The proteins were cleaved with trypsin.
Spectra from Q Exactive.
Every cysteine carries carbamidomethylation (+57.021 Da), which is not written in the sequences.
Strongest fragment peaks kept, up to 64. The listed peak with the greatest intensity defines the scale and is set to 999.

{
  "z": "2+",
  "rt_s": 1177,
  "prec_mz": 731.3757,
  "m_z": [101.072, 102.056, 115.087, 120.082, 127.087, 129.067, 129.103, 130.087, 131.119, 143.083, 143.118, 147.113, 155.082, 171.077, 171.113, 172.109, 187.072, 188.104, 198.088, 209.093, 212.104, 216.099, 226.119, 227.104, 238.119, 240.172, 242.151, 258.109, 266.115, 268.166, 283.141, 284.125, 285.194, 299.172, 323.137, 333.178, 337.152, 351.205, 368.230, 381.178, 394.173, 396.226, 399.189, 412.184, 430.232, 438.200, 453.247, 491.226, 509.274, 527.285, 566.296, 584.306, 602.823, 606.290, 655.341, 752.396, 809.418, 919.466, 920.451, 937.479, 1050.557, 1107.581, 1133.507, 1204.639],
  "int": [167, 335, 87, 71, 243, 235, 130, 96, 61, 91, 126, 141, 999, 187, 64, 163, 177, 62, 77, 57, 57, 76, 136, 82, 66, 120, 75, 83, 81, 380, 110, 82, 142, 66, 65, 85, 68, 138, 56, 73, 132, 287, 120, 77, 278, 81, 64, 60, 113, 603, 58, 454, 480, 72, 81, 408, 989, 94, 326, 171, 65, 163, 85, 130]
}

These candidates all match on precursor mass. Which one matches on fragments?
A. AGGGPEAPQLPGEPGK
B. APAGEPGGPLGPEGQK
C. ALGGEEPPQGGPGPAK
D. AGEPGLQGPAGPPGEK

Answer D: AGEPGLQGPAGPPGEK. The number of matched b and y ions is 4 for A, 1 for B, 4 for C and 16 for D.

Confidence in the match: secure, 99%
Peak annotations: {"y1": 147.11, "y3": 333.18, "y4": 430.23, "y5": 527.29, "y6": 584.31, "y7": 655.34, "y8": 752.40, "y9": 809.42, "y10": 937.48, "y11": 1050.56, "y12": 1107.58, "y13": 1204.64, "y13++": 602.82, "b2": 129.07, "b3": 258.11, "b5": 412.18, "y1-H2O": 129.10, "y1-NH3": 130.09, "y5-H2O": 509.27, "y6-H2O": 566.30, "y10-H2O": 919.47, "y10-NH3": 920.45, "b4-H2O": 337.15, "b5-H2O": 394.17, "a2": 101.07, "int. PG-CO": 127.09, "int. GL-CO": 143.12, "int. PG": 155.08, "int. GL": 171.11, "int. GE": 187.07, "int. EP-H2O": 209.09, "int. GPA": 226.12, "int. EP": 227.10, "int. LQ": 242.15, "int. GEP-H2O": 266.12, "int. PGL": 268.17, "int. QGP": 283.14, "int. GEP": 284.13, "int. GLQ": 299.17, "int. PPGE": 381.18, "int. PGLQ": 396.23, "int. PGLQG": 453.25, "immonium E": 102.06}